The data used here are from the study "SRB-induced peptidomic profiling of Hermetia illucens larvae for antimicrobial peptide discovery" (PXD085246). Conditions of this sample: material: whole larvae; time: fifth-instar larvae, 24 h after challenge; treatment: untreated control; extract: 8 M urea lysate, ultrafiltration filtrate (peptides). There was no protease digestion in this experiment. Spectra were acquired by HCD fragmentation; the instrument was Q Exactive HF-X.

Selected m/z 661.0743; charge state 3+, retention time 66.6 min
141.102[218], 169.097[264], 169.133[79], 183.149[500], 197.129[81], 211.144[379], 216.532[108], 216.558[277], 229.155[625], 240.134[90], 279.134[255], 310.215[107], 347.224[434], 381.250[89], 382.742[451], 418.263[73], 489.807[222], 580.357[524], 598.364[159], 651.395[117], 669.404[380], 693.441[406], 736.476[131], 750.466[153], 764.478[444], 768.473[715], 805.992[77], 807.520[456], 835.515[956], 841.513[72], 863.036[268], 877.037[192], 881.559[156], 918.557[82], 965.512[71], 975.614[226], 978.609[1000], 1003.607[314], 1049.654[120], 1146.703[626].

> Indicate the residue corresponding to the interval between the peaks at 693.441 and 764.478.
The two peaks differ by 71.037; this matches alanine (A), residue mass 71.037.

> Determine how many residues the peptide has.
The peptide is 21 residues long.

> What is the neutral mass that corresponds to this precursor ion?
Multiplying (m/z − 1.00728) by 3 gives a neutral mass of 1980.201 Da.

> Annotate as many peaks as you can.
  978.609 y10
  835.515 b9
  768.473 y8
  1146.703 y12
  229.155 y2
  580.357 b6
  807.520 a9
  382.742 b8++
  764.478 b8
  347.224 b7++
  693.441 b7
  669.404 y7
  211.144 y2-H2O
  1003.607 b11
  169.097 internal-AP
  975.614 a11
  489.807 y10++
  141.102 internal-AP-CO
  877.037 b19++
  598.364 y6
  881.559 y9
  1049.654 y11
  310.215 internal-PIV
  240.134 internal-AAP
  381.250 internal-APIV
  805.992 b17++
  418.263 b9++
  841.513 b18++

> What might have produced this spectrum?
ARAAPLLAAPAPIVAARAAPL
Assignment confidence: very strong, 99%

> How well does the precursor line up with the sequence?
We calculate m/z 661.0738, so the error is +0.7 ppm.

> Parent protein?
Larval cuticle protein A2B (HERILL_LOCUS6310, A0A7R8YT67), residues 71 to 91.

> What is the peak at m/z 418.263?
m/z 418.263 represents b9++, namely the first 9 residues (ARAAPLLAA), charge 2+.